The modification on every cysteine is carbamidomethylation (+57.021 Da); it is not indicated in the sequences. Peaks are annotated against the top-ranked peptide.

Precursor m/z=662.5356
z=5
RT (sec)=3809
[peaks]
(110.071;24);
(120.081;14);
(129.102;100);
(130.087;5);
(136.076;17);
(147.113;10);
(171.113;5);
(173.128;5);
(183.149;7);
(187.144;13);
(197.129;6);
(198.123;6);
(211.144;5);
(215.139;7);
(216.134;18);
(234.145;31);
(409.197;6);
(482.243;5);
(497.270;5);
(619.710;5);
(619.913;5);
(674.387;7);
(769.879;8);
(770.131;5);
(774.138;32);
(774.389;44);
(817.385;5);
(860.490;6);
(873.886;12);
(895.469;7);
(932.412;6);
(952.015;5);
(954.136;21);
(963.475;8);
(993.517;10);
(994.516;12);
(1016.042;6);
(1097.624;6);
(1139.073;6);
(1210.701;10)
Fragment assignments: y1-H2O 129.102, y2 234.145, H immonium 110.071, b2 216.134, F immonium 120.081, b17-NH3(2+) 994.516, y15(2+) 873.886, y1 147.113, y8 932.412, b2-H2O 198.123, y7(2+) 409.197, y1-NH3 130.087, y7 817.385
Candidate: SKPLLFRPIMELHPEDTLQMDSHMLDSK
How sure: 0.60
Precursor neutral mass: 3307.642 Da

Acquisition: Species in the dataset: Homo sapiens and Mus musculus. Cleaved with trypsin. Fragmentation was carried out by HCD.